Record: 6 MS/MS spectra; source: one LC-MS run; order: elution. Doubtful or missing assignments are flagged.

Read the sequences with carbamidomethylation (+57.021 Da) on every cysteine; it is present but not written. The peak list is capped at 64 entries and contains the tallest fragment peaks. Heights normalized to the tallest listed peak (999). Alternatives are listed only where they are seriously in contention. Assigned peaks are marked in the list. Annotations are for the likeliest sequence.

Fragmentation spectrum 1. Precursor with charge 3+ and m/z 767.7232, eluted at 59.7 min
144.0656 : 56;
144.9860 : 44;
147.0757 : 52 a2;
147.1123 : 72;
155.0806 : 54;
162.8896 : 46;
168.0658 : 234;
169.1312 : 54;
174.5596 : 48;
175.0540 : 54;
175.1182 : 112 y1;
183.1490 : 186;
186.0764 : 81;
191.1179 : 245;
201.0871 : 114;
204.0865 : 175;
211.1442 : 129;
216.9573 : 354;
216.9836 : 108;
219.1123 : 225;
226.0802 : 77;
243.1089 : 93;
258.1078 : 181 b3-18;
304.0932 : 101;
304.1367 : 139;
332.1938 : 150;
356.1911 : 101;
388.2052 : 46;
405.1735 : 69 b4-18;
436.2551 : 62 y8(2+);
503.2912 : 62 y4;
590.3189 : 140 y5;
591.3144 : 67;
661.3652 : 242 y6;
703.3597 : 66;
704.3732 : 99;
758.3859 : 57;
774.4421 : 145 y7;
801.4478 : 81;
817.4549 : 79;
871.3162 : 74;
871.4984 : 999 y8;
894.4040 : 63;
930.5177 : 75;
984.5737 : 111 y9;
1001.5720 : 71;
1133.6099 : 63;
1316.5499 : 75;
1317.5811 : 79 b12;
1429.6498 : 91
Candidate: SSTFNSQEAHN(deam)ILPLASSQIR
Chance of being right: 0.35
Other candidates: SSTFN(deam)SQEAHNILPLASSQIR, probability 0.25; SSTFNSQEAHNILPLASSQIR isolated at M+1, probability 0.20; SSTFNSQ(deam)EAHNILPLASSQIR, probability 0.05
A deamidated peptide is hard to tell from a heavier isotope of the unmodified one.
Taxon: Bos taurus
Observed mass: 2300.148 Da

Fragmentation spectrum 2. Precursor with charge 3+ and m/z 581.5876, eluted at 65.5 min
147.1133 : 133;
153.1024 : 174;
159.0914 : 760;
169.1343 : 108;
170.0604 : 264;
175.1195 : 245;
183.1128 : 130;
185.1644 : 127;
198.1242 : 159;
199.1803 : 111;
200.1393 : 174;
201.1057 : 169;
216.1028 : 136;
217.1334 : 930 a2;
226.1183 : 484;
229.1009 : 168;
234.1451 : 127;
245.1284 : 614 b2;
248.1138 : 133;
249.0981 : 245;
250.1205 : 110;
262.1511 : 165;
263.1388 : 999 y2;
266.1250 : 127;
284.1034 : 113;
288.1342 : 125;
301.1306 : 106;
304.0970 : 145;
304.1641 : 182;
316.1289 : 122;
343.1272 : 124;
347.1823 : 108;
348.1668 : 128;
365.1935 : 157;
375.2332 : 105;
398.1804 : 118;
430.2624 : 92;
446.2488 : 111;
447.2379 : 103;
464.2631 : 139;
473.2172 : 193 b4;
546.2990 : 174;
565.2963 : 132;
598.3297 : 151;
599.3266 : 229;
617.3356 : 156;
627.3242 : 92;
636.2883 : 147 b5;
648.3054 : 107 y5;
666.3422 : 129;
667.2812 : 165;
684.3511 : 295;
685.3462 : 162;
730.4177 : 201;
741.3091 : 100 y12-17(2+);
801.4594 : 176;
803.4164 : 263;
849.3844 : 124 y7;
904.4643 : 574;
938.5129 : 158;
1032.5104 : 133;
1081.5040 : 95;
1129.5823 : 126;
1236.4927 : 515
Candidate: FPPMYEENSRDNPF
Chance of being right: 0.80
Other candidates: -
Observed mass: 1741.741 Da

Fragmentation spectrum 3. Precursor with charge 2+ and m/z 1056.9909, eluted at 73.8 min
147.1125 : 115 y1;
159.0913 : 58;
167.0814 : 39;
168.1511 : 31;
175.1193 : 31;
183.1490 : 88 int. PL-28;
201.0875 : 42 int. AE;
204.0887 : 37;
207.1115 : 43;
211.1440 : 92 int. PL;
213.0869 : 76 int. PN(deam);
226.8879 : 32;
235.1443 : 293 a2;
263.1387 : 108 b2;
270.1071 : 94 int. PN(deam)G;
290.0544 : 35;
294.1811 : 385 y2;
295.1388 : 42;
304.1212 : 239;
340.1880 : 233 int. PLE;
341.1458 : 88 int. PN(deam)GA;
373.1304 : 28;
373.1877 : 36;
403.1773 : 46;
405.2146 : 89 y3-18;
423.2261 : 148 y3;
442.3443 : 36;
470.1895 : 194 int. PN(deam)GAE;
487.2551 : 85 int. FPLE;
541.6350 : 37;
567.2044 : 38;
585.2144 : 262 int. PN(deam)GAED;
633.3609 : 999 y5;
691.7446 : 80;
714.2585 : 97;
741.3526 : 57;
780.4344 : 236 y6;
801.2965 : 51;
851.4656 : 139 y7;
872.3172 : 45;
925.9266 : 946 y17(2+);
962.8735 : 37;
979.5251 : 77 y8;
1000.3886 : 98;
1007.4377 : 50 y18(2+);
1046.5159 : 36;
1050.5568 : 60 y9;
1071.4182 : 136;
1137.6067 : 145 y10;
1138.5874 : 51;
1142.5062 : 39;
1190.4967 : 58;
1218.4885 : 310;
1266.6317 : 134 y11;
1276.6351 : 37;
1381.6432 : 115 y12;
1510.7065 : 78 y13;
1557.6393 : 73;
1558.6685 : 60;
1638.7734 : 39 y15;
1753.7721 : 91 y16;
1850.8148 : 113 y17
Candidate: VYPN(deam)GAEDESAQAFPLEFK
Chance of being right: 0.98
Other candidates: -
Calculated mass: 2111.9688 Da
Intensity explained: 73%
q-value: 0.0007
Taxon: Bos taurus
Observed mass: 2111.967 Da

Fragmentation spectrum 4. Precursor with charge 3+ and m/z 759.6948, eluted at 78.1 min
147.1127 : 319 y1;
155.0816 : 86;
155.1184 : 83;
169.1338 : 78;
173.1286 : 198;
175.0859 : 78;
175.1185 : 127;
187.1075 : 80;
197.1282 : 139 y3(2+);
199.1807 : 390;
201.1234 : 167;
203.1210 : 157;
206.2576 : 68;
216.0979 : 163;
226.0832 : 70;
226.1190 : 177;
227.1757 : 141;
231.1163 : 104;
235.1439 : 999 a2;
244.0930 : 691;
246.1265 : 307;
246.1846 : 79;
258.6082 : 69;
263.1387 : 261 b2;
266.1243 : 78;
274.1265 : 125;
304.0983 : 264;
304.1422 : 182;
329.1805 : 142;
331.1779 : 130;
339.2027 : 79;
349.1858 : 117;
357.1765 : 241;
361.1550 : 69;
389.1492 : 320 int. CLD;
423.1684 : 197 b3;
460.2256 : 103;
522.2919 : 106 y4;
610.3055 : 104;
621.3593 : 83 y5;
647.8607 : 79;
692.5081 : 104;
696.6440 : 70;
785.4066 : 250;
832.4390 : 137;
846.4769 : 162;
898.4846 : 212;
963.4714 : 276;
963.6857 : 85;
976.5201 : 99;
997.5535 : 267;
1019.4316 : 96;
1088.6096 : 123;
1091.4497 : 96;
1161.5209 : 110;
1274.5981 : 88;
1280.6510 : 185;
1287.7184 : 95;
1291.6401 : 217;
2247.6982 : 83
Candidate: YVCLDVANGYSEHFVEFVK isolated at M+1
Chance of being right: 0.90
Other candidates: -
Calculated mass: 2275.0620 Da
Intensity explained: 24%
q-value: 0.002
Taxon: Bos taurus
Observed mass: 2276.063 Da (M+1 peak)

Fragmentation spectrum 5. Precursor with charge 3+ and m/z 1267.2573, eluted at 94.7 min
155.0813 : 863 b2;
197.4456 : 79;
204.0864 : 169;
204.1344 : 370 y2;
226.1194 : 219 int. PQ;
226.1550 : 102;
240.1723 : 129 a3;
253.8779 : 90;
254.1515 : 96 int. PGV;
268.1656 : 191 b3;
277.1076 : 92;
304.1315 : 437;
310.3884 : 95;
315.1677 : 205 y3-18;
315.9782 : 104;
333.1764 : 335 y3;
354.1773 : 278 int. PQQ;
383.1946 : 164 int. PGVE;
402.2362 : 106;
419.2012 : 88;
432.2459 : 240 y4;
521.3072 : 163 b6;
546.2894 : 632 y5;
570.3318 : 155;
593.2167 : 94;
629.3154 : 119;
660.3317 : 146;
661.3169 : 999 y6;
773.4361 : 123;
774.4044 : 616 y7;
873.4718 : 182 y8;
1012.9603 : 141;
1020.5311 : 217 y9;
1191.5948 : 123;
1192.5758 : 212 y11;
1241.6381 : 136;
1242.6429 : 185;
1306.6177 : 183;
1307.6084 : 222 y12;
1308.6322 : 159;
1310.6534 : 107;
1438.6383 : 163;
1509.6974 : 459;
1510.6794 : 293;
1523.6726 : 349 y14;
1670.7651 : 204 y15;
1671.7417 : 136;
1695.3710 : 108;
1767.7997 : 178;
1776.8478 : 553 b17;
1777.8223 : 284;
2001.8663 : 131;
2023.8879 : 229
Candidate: GPLPGVEFVLEHDGEEAPQQFSEDGDFVIN(deam)NVEGK
Chance of being right: 0.85
Other candidates: GPLPGVEFVLEHDGEEAPQQFSEDGDFVINN(deam)VEGK, probability 0.05
The fragments leave the site open.
Calculated mass: 3798.7537 Da
Intensity explained: 60%
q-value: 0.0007
Taxon: Bos taurus
Observed mass: 3798.750 Da

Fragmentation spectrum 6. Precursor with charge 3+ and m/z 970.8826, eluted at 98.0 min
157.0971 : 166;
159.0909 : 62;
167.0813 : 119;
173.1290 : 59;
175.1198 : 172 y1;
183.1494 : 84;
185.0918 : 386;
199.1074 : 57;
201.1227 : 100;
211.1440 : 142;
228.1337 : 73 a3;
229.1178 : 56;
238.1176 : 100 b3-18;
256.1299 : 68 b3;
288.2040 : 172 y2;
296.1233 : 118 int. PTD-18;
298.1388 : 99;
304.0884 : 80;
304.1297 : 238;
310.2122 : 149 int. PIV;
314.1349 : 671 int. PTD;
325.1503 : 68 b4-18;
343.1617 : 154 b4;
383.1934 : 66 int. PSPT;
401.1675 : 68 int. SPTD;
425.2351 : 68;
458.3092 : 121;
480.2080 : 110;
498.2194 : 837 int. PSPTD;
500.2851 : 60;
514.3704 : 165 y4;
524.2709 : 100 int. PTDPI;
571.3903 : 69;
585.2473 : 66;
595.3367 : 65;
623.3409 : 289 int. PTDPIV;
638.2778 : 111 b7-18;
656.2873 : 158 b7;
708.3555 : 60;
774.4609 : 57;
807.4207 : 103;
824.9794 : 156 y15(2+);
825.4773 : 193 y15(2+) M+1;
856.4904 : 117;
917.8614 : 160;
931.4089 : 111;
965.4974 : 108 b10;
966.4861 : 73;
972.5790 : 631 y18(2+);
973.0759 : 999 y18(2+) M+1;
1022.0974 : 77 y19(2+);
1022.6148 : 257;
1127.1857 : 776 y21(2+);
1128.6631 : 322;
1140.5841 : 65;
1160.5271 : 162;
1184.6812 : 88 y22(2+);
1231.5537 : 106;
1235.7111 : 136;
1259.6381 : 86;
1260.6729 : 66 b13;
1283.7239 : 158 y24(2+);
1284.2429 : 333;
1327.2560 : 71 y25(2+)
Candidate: ASPSPTDPIVPVVPIGPPPTGFRDILLR isolated at M+2
Chance of being right: 0.90
Other candidates: -
Calculated mass: 2907.6222 Da
Intensity explained: 61%
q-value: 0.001
Taxon: Bos taurus
Observed mass: 2909.626 Da (M+2 peak)

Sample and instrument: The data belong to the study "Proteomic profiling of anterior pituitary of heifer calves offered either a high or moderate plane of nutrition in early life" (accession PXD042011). Species of origin: Bos taurus. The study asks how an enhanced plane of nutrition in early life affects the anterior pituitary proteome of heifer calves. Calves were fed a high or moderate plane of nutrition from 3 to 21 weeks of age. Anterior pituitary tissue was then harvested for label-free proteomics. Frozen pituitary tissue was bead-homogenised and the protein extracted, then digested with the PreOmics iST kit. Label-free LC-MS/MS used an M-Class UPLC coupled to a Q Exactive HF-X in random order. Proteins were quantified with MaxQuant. Sample details: material: anterior pituitary; time: 21 weeks of age. Digest: trypsin. Frag. method: HCD.